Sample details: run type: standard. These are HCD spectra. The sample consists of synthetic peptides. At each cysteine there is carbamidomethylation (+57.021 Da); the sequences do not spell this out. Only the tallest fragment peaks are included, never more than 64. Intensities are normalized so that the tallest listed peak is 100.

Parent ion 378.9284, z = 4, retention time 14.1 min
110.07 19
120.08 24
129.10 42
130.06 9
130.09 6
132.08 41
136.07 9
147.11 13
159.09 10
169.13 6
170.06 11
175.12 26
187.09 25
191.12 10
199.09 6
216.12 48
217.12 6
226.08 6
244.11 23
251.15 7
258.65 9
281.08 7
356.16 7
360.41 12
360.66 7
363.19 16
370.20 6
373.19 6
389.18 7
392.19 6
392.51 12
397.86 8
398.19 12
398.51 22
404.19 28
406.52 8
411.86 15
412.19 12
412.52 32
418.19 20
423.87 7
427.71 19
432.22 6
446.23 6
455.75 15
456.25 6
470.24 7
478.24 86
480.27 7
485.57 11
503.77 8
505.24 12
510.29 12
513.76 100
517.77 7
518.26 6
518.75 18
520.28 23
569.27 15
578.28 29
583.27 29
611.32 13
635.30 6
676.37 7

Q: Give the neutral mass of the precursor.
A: Taking the proton mass 1.00728 off the m/z and then multiplying by 4 gives 1511.684 Da.

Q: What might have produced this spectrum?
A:
- GWNEATERHQER, high

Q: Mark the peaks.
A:
110.07 imm(H)
159.09 imm(W)
175.12 y1
216.12 a2
244.11 b2
363.19 y5++
423.87 y10+++
427.71 y6++
432.22 y3
478.24 y7++
505.24 y8-NH3++
513.76 y8++
569.27 y4
578.28 y9++
635.30 y10++

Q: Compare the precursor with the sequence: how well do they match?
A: Calculated m/z: 378.9289; error: -1.4 ppm.